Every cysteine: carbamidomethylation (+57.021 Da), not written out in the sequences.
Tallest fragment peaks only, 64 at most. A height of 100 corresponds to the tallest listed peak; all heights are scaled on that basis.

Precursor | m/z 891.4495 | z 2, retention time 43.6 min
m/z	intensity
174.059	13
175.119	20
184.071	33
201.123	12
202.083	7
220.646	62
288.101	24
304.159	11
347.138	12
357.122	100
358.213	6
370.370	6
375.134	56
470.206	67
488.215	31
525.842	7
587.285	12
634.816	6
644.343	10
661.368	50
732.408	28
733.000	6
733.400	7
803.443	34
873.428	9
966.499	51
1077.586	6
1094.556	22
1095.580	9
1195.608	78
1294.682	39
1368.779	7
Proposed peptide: (+42.01)-MNSLVTQYAAPLFER, confident, 99%
Formula: C80H124N20O24S | Mass error: +1.5 ppm | Cleavages seen: 12 of 14 | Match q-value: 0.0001 | Protein match: Fatty acid elongase 2 (ELO2, P25358) | Residues: 1-15 | Protein's organism: Saccharomyces cerevisiae | Observed mass: 1780.884 Da
Peaks accounted for:
b1 174.06
y1 175.12
internal NS-H2O 184.07
internal SL 201.12
internal NS 202.08
b2 288.10
y2 304.16
a3 347.14
b3-H2O 357.12
internal PLF 358.21
b3 375.13
b4-H2O 470.21
b4 488.22
b5 587.29
y5-NH3 644.34
y5 661.37
y6 732.41
y7 803.44
y8 966.50
y9 1094.56
y10 1195.61
y11 1294.68

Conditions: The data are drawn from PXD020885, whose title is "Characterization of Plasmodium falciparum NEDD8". The sample originates from Saccharomyces cerevisiae. Anti-HA immunoprecipitation from yeast lysates; eluates run briefly into a 12% SDS-PAGE gel, single band excised, reduced, alkylated and trypsin digested in-gel, C18 ZipTip desalted; LC-MS/MS on a Q Exactive HF with HCD fragmentation. Sample details: strain: BY4741; material: anti-HA immunoprecipitate of cell lysate; genotype: rub1 deletion expressing HA-tagged P. falciparum NEDD8; treatment: anti-HA immunoprecipitation; medium: YPD; extract: in-gel tryptic digest. Peptides were produced with trypsin as the protease. The peptide ions were fragmented by HCD; the mass spectrometer was Q Exactive HF.